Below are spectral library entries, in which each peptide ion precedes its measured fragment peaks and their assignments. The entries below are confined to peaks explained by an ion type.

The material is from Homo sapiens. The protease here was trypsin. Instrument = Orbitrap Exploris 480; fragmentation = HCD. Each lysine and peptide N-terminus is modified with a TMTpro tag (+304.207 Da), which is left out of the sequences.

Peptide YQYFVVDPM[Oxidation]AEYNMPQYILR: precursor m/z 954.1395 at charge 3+
120.081	92	imm(F)
136.076	56	imm(Y)
175.119	29	y1
226.119	27	int. PQ
245.096	34	int. PM[Oxidation]
305.215	18	cleaved tag
316.132	15	int. PM[Oxidation]A
389.182	17	int. PQY
468.279	33	b1
596.337	41	b2
759.400	100	b3
789.463	55	y6
878.473	22	a4
906.466	56	b4
1005.535	31	b5
1034.543	15	y8
1197.607	20	y9
1326.648	30	y10
1397.690	34	y11
1577.779	17	y13-CH4SO
Posterior probability: 99%

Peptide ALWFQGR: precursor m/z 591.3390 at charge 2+
112.087	20	imm(R-NH3)
120.081	100	imm(F)
158.093	26	y1-NH3
159.092	34	imm(W)
175.119	69	y1
215.115	8	y2-NH3
232.141	15	y2
305.215	38	cleaved tag
343.173	8	y3-NH3
360.200	8	y3
376.252	37	b1
489.335	38	b2
507.268	8	y4
675.415	21	b3
693.345	9	y5
806.432	9	y6
Posterior probability: 99%

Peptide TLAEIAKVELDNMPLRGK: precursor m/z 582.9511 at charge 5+
185.129	6	int. LA
201.087	7	int. AE
305.215	42	cleaved tag
406.262	21	b1
437.794	6	y5(2+)
451.321	6	y1
503.314	6	y6(2+)
504.346	18	int. AK
508.342	5	y2
519.346	38	b2
560.335	12	y7(2+)
590.383	43	b3
617.430	6	int. IAK
617.848	13	y8(2+)
668.428	19	b7(2+)
670.067	6	y12(3+)
674.390	18	y9(2+)
674.892	20	y9(2+)+i
691.429	9	a4
693.747	7	y13(3+)
719.426	100	b4
738.913	16	y10(2+)
788.446	11	y11(2+)
Posterior probability: 99%

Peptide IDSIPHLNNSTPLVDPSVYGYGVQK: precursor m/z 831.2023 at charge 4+
110.071	51	imm(H)
136.076	100	imm(Y)
157.097	15	int. GV
167.082	17	int. PS-H2O
183.149	14	int. IP-CO
185.092	24	int. PS
211.144	15	int. IP
221.092	14	int. YG
305.215	37	cleaved tag
418.297	23	b1
425.239	31	int. PLVD
451.320	94	y1
484.280	24	b6(2+)
562.353	28	y2-NH3
579.378	62	y2
620.358	16	b3
654.866	20	b9(2+)
678.447	15	y3
698.382	16	b10(2+)
733.444	57	b4
735.468	31	y4
739.901	61	b11-H2O(2+)
748.905	17	b11(2+)
853.973	27	b13(2+)
903.508	14	b14(2+)
955.554	15	y6
961.019	25	b15(2+)
Posterior probability: 99%

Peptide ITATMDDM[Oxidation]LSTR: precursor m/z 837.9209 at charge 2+
158.093	16	y1-NH3
175.119	67	y1
259.140	14	y2-NH3
305.214	72	cleaved tag
346.172	12	y3-NH3
363.199	12	y3
390.304	33	a1
418.298	51	b1
476.282	23	y4
519.345	13	b2
559.319	100	y5-CH4SO
590.383	20	b3
674.346	59	y6-CH4SO
691.430	20	b4
805.921	31	precursor-CH4SO(2+)
1052.525	17	b7
1193.547	36	y11-CH4SO
Posterior probability: 95%